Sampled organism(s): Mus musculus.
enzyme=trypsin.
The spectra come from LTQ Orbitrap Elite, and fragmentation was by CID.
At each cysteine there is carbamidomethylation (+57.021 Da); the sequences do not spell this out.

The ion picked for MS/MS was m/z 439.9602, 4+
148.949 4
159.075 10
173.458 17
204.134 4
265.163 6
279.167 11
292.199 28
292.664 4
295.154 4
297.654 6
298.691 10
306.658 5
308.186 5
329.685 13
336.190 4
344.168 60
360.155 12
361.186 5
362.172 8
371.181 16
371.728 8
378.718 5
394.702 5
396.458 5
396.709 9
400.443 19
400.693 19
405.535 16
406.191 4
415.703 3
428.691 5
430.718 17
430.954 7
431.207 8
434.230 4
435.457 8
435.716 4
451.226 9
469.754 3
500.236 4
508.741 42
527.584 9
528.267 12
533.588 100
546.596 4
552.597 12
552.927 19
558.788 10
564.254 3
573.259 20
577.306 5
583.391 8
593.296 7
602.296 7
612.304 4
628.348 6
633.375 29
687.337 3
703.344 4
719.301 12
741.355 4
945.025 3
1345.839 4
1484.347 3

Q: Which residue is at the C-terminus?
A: That is arginine (R).

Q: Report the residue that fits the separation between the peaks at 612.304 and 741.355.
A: The gap comes to 129.051. The residue that fits is glutamate (E), residue mass 129.043.

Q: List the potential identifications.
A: TGPREAEN[+0.9840]NEEPTRR
How sure: 98%
Next best: none in contention

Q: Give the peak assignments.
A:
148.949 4 unknown
159.075 10 b2
173.458 17 unknown
204.134 4 unknown
265.163 6 y4 2+
279.167 11 unknown
292.199 28 unknown
292.664 4 unknown
295.154 4 unknown
297.654 6 b6-H2O 2+
298.691 10 unknown
306.658 5 b6 2+
308.186 5 unknown
329.685 13 y5 2+
336.190 4 unknown
344.168 60 unknown
360.155 12 unknown
361.186 5 unknown
362.172 8 b7-H2O 2+
371.181 16 b7 2+
371.728 8 unknown
378.718 5 unknown
394.702 5 unknown
396.458 5 unknown
396.709 9 unknown
400.443 19 y13 4+
400.693 19 y13 4+ M+1
405.535 16 unknown
406.191 4 y10 3+
415.703 3 unknown
428.691 5 b8 2+
430.718 17 unknown
430.954 7 unknown
431.207 8 unknown
434.230 4 unknown
435.457 8 prec-H2O 4+
435.716 4 unknown
451.226 9 y7 2+
469.754 3 unknown
500.236 4 y8-NH3 2+
508.741 42 y8 2+
527.584 9 unknown
528.267 12 unknown
533.588 100 y13 3+
546.596 4 unknown
552.597 12 y14 3+
552.927 19 y14 3+ M+1
558.788 10 unknown
564.254 3 y9-H2O 2+
573.259 20 y9 2+
577.306 5 unknown
583.391 8 unknown
593.296 7 unknown
602.296 7 unknown
612.304 4 b6
628.348 6 unknown
633.375 29 unknown
687.337 3 unknown
703.344 4 unknown
719.301 12 unknown
741.355 4 b7
945.025 3 unknown
1345.839 4 unknown
1484.347 3 unknown